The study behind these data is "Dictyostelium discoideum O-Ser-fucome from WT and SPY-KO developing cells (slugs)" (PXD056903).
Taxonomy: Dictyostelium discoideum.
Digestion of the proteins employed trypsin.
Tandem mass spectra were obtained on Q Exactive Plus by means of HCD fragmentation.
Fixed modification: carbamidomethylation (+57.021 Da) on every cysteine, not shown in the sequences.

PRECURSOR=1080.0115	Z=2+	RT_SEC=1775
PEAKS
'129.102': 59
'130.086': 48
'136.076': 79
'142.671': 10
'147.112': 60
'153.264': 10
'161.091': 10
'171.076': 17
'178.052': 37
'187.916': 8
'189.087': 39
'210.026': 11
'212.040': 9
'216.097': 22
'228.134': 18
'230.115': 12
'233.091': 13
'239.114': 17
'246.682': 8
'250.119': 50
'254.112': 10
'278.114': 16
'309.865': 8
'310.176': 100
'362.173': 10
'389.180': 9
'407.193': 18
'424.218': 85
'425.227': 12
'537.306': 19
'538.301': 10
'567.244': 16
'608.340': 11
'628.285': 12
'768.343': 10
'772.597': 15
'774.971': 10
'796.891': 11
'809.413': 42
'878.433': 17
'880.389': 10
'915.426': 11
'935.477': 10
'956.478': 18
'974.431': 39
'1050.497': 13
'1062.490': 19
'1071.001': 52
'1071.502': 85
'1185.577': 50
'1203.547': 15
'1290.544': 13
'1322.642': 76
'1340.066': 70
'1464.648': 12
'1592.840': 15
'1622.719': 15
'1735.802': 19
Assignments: y1 +K (147.112), y2 +Y (310.176), y3 +N (424.218), y4 +L (537.306), y5 +A (608.340), y7 +NS (809.413), y8 +F (956.478), y10 +TQ (1185.577), y11 +H (1322.642), y14^2+ +NGV (796.891), y15^2+ +Y (878.433), b2 +TS (189.087), b5 +TNY (567.244), b9 (974.431), b11 +TQ (1203.547), b13 +FN (1464.648), b15 +SA (1622.719), b16 +L (1735.802), y1-18 (129.102), y1-17 (130.086), y3-17 (407.193), b2-18 (171.076), a2 (161.091), prec-18^2+ (1071.001), prec-17^2+ (1071.502), internal TN (216.097), internal LN (228.134), internal TQ (230.115), internal HT (239.114), internal NY-28 (250.119), internal NY (278.114), imm(Y) (136.076)
Rank 1: TSTNYNGVHTQFNSALNYK - 99%
Mods: none
Elemental formula: C94H139N27O32
Monoisotopic mass: 2158.0079 Da
Precursor mass error: +0.2 ppm
Bond coverage: 13 of 18
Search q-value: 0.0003
Taxon: Dictyostelium discoideum
Precursor neutral mass: 2158.008 Da